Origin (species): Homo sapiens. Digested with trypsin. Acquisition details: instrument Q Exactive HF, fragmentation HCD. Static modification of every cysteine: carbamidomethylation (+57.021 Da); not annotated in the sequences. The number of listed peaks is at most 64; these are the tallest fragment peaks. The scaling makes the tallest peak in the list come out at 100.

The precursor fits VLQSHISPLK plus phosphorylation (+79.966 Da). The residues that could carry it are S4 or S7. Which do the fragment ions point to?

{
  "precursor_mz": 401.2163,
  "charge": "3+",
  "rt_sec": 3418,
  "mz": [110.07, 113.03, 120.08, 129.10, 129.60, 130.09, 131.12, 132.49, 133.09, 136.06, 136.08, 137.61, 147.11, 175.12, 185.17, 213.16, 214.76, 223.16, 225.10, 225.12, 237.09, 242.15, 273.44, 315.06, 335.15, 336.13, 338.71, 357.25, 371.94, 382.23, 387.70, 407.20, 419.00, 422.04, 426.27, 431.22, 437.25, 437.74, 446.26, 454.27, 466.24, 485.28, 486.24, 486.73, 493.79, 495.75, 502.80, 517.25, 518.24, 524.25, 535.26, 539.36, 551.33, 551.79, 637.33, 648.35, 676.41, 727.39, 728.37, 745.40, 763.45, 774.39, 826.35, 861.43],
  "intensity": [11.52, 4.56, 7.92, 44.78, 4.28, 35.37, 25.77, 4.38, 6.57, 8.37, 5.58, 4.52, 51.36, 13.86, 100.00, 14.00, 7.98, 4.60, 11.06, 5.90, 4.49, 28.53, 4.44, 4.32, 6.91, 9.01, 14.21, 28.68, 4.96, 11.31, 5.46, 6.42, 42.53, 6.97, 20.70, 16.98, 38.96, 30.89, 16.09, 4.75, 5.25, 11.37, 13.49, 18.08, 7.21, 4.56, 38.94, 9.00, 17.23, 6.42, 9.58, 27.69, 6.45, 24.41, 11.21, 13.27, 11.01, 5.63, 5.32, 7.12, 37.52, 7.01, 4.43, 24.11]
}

Evidence: y4 at 524.25, y5 at 637.33 and y6 at 774.39. Fits S7. Does not fit S4. VLQSHIS(ph)PLK, with S7 as the site.

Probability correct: 0.99
Peaks accounted for:
110.07 imm. H
129.10 y1-H2O
130.09 y1-NH3
147.11 y1
185.17 a2
213.16 b2
225.10 int(SH)
242.15 int(LQ)
338.71 y6-H3PO4^2
357.25 y3
382.23 y7-H3PO4^2
387.70 y6^2
426.27 y4-H3PO4
431.22 y7^2
446.26 y8-H3PO4^2
466.24 int(LQSH)
486.24 y8-H2O^2
486.73 y8-NH3^2
502.80 y9-H3PO4^2
524.25 y4
539.36 y5-H3PO4
551.79 y9^2
637.33 y5
676.41 y6-H3PO4
763.45 y7-H3PO4
774.39 y6
861.43 y7